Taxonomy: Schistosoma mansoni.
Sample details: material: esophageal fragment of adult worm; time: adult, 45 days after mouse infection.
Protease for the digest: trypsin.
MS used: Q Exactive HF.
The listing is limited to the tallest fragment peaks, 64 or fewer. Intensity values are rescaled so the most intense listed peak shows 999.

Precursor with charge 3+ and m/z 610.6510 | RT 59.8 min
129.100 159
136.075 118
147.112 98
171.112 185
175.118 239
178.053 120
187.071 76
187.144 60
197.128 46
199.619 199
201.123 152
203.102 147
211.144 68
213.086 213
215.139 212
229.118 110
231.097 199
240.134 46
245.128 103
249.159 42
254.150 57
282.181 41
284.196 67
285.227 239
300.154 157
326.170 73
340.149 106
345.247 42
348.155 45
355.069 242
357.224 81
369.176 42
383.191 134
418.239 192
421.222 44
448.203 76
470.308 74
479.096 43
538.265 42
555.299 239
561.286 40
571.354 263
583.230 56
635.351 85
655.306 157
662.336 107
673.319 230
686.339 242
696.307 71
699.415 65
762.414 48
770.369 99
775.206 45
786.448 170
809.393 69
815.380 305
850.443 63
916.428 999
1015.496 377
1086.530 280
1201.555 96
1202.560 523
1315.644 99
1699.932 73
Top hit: LPDPYSPPLSQTLVM(+15.99)R 90%
Mods: oxidation on M15; Calculated monoisotopic mass: 1828.9393 Da; Intensity explained: 20%; Bonds covered: 8 of 15; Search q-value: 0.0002; Order taken from the database: L1-P2, P4-S6, P8-L9, S10-Q11, T12-L13, V14-M15
Ions assigned: y1 +R at 175.12; y3 +VM(+15.99) at 421.22; y5 +TL at 635.35; y7 +SQ at 850.44; b2 +LP at 211.14; b3 +D at 326.17; b6 +PYS at 673.32; b7 +P at 770.37; y3-CH4SO at 357.22; y4-CH4SO at 470.31; y5-CH4SO at 571.35; y6-CH4SO at 699.42; y7-CH4SO at 786.45; b6-H2O at 655.31; immonium Y at 136.08
Looks chimeric with: LGLTELDAVTEMHSGVR, charge 3, m/z 609.98; its peaks: b2 at 171.11; b3 at 284.20; y4 at 418.24; y5 at 555.30; y6 at 686.34; y7 at 815.38; y8 at 916.43; y9 at 1015.50; y10 at 1086.53; y11 at 1201.56